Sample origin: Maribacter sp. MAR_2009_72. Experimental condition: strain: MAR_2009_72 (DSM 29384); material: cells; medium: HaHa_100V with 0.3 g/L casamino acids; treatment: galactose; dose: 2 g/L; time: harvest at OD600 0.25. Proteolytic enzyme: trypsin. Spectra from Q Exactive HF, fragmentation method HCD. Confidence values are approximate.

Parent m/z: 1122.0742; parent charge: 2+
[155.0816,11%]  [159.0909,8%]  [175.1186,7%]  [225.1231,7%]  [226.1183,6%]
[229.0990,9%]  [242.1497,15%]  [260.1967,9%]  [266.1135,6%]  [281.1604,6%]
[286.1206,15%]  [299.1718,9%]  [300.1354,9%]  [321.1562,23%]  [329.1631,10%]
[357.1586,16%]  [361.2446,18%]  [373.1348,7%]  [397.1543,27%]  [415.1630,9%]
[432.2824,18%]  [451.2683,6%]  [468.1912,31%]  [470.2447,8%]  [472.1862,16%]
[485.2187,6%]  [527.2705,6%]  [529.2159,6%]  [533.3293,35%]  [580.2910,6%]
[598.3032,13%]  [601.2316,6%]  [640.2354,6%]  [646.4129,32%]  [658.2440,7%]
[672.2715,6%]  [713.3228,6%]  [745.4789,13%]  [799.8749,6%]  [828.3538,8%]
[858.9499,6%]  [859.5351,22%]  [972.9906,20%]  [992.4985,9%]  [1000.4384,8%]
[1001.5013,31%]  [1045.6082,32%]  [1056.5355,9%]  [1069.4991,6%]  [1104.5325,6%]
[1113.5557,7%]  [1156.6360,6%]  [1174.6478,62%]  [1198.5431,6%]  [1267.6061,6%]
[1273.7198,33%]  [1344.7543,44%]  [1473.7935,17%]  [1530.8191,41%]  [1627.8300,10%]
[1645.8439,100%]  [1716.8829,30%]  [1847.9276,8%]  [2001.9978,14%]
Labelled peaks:
- GP internal, 155.0816
- immonium W, 159.0909
- b2-NH3+, 225.1231
- PM internal, 229.0990
- b2+, 242.1497
- y2+, 260.1967
- b3-H2O+, 281.1604
- GPM internal, 286.1206
- b3+, 299.1718
- PMA internal, 300.1354
- GPMA internal, 357.1586
- y3+, 361.2446
- AN[Deamidated]GE internal, 373.1348
- PMAN[Deamidated] internal, 415.1630
- y4+, 432.2824
- PMAN[Deamidated]G internal, 472.1862
- b5+, 527.2705
- y5+, 533.3293
- b6-H2O+, 580.2910
- b6+, 598.3032
- PMAN[Deamidated]GE internal, 601.2316
- y6+, 646.4129
- b7+, 713.3228
- y7+, 745.4789
- y16++, 858.9499
- y18++, 972.9906
- y19-H2O++, 992.4985
- y19++, 1001.5013
- y9+, 1045.6082
- y20-H2O++, 1056.5355
- b11+, 1069.4991
- parent-NH3++, 1113.5557
- y10-H2O+, 1156.6360
- y10+, 1174.6478
- b12+, 1198.5431
- y11+, 1273.7198
- y12+, 1344.7543
- y13+, 1473.7935
- y14+, 1530.8191
- y15-H2O+, 1627.8300
- y15+, 1645.8439
- y16+, 1716.8829
- y17+, 1847.9276
- y19+, 2001.9978
Peptide: LQGPMAN[Deamidated]GEAVEWNVLTATLK (confidence 99%)
PTMs: deamidation on N7
Molecular formula: C99H159N25O32S
Monoisotopic mass: 2242.1304 Da
Intensity explained: 79%
Bonds covered: 17 of 20
Order not fixed by the main ion series: L1-Q2, W13-N14, L20-K21